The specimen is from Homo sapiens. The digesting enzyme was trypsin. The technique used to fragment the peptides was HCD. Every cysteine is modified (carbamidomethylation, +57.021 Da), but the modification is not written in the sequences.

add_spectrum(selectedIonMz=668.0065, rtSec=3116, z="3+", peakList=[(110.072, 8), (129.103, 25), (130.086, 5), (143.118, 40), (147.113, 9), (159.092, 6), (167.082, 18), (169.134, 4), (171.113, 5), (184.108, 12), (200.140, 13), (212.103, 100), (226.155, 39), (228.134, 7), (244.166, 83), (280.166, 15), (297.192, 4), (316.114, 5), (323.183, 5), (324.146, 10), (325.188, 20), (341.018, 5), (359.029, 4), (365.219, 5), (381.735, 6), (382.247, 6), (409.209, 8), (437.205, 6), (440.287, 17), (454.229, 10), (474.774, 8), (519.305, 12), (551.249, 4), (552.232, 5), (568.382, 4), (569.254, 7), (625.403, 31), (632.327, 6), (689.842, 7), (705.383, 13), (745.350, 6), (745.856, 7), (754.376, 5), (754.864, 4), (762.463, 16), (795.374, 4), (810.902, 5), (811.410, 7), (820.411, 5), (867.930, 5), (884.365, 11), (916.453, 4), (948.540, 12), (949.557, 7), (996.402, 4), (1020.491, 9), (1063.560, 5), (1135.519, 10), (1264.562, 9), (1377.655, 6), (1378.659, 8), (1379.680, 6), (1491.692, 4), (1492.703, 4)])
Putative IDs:
* GIPNIEDAEN[+0.9840]WHGKPVPK, secure, 99%
Chemical formula: C90H136N24O28
Monoisotopic mass: 2000.9956 Da
Mass error: +1.0 ppm
Share of listed intensity explained: 74%
Precursor neutral mass: 2000.998 Da
Residues the ladder does not order: G1-I2, I5-E6, A8-E9, P15-V16
Assigned peaks: 110.072 -> Imm-H, 129.103 -> y1-H2O, 130.086 -> y1-NH3, 143.118 -> a2, 147.113 -> y1, 159.092 -> Imm-W, 171.113 -> b2, 184.108 -> int(PN-CO), 200.140 -> int(NI-CO), 212.103 -> int(PN), 226.155 -> y2-H2O, 228.134 -> int(NI), 244.166 -> y2, 316.114 -> int(EDA), 323.183 -> int(HGK), 324.146 -> int(WH), 325.188 -> int(IPN), 381.735 -> y7^2, 382.247 -> int(GKPV), 440.287 -> y4, 454.229 -> int(PNIE), 474.774 -> y8^2, 568.382 -> y5, 569.254 -> int(PNIED), 625.403 -> y6, 632.327 -> y11^2, 689.842 -> y12^2, 745.350 -> y13-H2O^2, 745.856 -> y13-NH3^2, 762.463 -> y7, 810.902 -> y14^2, 811.410 -> y14^2 M+1, 867.930 -> y15^2, 916.453 -> y16^2, 948.540 -> y8, 1063.560 -> y9